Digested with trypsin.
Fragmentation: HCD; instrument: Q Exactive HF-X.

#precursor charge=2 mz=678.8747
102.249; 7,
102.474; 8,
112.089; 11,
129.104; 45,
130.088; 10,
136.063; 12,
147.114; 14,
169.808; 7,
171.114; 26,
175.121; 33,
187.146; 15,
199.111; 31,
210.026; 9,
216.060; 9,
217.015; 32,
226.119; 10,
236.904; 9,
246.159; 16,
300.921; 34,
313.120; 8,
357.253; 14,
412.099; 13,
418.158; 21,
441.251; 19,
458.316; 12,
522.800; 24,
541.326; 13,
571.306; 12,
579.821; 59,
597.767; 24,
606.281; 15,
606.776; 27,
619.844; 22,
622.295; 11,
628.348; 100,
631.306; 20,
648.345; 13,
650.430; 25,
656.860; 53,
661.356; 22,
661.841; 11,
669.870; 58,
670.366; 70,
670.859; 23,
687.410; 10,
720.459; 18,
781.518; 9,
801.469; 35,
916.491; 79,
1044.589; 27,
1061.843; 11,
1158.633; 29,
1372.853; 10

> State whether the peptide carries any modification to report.
Negative.

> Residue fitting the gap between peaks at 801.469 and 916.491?
The interval measures 115.022 and matches aspartate (D), residue mass 115.027.

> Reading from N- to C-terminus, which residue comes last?
R, that is, arginine.

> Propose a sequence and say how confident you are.
* TPNKDNTQLVAR	almost certain

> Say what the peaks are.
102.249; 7 ?,
102.474; 8 ?,
112.089; 11 immonium R-NH3,
129.104; 45 ?,
130.088; 10 ?,
136.063; 12 ?,
147.114; 14 ?,
169.808; 7 ?,
171.114; 26 a2,
175.121; 33 y1,
187.146; 15 ?,
199.111; 31 b2,
210.026; 9 ?,
216.060; 9 ?,
217.015; 32 ?,
226.119; 10 ?,
236.904; 9 ?,
246.159; 16 y2,
300.921; 34 ?,
313.120; 8 ?,
357.253; 14 ?,
412.099; 13 ?,
418.158; 21 ?,
441.251; 19 b4,
458.316; 12 y4,
522.800; 24 y9++,
541.326; 13 ?,
571.306; 12 y10-NH3++,
579.821; 59 y10++,
597.767; 24 ?,
606.281; 15 ?,
606.776; 27 ?,
619.844; 22 ?,
622.295; 11 ?,
628.348; 100 y11++,
631.306; 20 ?,
648.345; 13 ?,
650.430; 25 ?,
656.860; 53 ?,
661.356; 22 ?,
661.841; 11 ?,
669.870; 58 precursor-H2O++,
670.366; 70 precursor-NH3++,
670.859; 23 ?,
687.410; 10 ?,
720.459; 18 ?,
781.518; 9 ?,
801.469; 35 y7,
916.491; 79 y8,
1044.589; 27 y9,
1061.843; 11 ?,
1158.633; 29 y10,
1372.853; 10 ?